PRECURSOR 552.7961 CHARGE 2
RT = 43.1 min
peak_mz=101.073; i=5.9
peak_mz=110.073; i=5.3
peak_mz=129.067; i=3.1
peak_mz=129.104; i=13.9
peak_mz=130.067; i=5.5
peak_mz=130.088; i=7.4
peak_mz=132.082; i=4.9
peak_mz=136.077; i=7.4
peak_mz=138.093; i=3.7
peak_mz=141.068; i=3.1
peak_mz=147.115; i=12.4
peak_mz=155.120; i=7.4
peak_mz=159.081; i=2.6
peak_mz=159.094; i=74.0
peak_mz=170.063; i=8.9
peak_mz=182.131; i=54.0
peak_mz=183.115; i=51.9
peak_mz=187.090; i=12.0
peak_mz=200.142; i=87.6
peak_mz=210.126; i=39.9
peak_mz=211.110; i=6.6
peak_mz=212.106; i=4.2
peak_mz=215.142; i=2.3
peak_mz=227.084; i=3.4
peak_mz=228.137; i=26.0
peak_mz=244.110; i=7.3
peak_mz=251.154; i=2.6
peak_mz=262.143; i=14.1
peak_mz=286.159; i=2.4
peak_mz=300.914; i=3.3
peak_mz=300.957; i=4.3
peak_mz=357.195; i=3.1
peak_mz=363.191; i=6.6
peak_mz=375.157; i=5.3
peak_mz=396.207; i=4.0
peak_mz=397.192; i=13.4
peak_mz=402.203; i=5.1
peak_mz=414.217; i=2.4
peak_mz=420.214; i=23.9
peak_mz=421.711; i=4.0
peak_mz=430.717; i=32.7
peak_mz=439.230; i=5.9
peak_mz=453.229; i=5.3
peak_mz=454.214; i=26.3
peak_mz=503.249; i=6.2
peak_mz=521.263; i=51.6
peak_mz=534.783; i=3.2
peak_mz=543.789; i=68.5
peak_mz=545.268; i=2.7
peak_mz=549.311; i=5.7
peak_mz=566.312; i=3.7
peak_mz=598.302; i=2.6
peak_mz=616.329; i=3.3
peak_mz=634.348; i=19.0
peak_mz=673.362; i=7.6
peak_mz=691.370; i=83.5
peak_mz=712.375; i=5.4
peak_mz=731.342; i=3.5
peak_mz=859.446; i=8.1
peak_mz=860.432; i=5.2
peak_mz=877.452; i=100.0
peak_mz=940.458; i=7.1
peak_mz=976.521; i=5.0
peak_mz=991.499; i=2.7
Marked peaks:
147.115 → y1 +K
262.143 → y2 +D
363.191 → y3 +T
420.214 → y4 +G
521.263 → y5 +T
634.348 → y6 +L
691.370 → y7 +G
877.452 → y8 +W
439.230 → y8++
976.521 → y9 +V
228.137 → b2 +QV
414.217 → b3 +W
129.104 → y1-H2O
130.088 → y1-NH3
402.203 → y4-H2O
503.249 → y5-H2O
673.362 → y7-H2O
859.446 → y8-H2O
860.432 → y8-NH3
430.717 → y8-NH3++
210.126 → b2-H2O
211.110 → b2-NH3
396.207 → b3-H2O
397.192 → b3-NH3
453.229 → b4-H2O
454.214 → b4-NH3
566.312 → b5-H2O
940.458 → b9-H2O
101.073 → a1
200.142 → a2
543.789 → precursor-H2O++
215.142 → internal-LT
244.110 → internal-WG
286.159 → internal-VW
357.195 → internal-WGL
375.157 → internal-TGTD
159.094 → imm. W
Interpretation: QVWGLTGTDK - almost certain
Modified residues: none | Molecular formula: C49H77N13O16 | Mass error: +14.9 ppm | Residues whose order the peaks leave open: none

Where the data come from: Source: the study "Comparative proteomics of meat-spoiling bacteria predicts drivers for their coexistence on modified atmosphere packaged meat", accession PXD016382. The sample: material: bacterial cells; medium: meat simulation medium; time: exponential growth phase. Proteolytic enzyme: trypsin. Spectra from Q Exactive HF-X, fragmentation method HCD.